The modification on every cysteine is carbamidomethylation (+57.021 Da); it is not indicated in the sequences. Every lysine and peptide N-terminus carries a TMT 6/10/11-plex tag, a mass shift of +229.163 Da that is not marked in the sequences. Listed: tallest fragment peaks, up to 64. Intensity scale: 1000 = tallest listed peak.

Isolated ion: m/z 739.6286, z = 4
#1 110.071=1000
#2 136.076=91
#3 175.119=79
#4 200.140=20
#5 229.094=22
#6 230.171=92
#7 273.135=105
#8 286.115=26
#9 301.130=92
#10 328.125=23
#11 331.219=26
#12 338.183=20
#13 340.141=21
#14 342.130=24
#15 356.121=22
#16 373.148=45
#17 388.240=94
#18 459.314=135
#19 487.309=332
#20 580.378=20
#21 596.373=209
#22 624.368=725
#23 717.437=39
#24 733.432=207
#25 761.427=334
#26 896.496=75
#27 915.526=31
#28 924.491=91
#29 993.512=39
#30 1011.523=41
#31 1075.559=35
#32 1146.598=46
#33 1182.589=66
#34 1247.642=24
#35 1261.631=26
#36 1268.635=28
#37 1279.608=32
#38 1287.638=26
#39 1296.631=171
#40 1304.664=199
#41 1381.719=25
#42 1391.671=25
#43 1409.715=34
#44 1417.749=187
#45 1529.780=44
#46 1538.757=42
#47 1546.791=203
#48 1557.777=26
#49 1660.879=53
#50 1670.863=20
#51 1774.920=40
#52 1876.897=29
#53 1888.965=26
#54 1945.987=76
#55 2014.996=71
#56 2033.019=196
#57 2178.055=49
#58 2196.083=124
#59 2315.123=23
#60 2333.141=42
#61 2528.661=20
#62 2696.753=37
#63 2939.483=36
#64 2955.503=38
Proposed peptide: TGVHHYSGNNIELGTACGKYYR
Probability: 99%
PTMs: only the fixed ones
Calculated mass: 2954.4863 Da
Precursor mass error: -0.3 ppm
Cleavages seen: 18 of 21
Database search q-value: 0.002
Source protein: Large ribosomal subunit protein eL30 (RPL30, P62888)
Protein positions: 69-90
Taxon: Homo sapiens
Observed mass: 2954.485 Da
Labelled peaks: {"imm. H": 110.071, "b4": 624.368, "b5": 761.427, "b3": 487.309, "a4": 596.373, "a5": 733.432, "y11": 1546.791, "y9": 1304.664, "y10": 1417.749, "b10": 1296.631, "a3": 459.314, "internal HY-CO": 273.135, "b2": 388.240, "whole tag": 230.171, "internal HY": 301.130, "imm. Y": 136.076, "b6": 924.491, "y1": 175.119, "a6": 896.496, "y16-NH3": 2014.996, "b9": 1182.589, "y17-NH3": 2178.055, "y7": 1146.598, "internal SGNN": 373.148, "b12": 1538.757, "b7": 1011.523, "b7-H2O": 993.512, "p": 2955.503, "y6": 1075.559, "b11": 1409.715, "b10-NH3": 1279.608, "y5": 915.526, "a10": 1268.635, "b1": 331.219, "y9-NH3": 1287.638, "internal GNN": 286.115, "a11": 1381.719, "y8": 1247.642, "y18-NH3": 2315.123, "internal NN": 229.094, "y2": 338.183}

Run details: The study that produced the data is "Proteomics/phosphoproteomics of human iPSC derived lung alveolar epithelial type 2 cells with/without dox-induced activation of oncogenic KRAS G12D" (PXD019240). Sample origin: Homo sapiens. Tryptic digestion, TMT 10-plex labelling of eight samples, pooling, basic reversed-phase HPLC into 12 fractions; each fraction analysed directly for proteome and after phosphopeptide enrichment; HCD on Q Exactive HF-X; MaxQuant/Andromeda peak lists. Conditions of this sample: strain: iPSC line with NKX2-1 GFP and SFTPC tdTomato reporters; material: iPSC-derived alveolar epithelial type 2 cells; genotype: doxycycline-inducible KRAS G12D in AAVS1; extract: whole proteome; tmt mix: doxycycline vs vehicle. Protease used: trypsin. The peptides were measured on Q Exactive HF-X. Where isotope peaks gave a fragment's charge, it was converted to its singly charged m/z.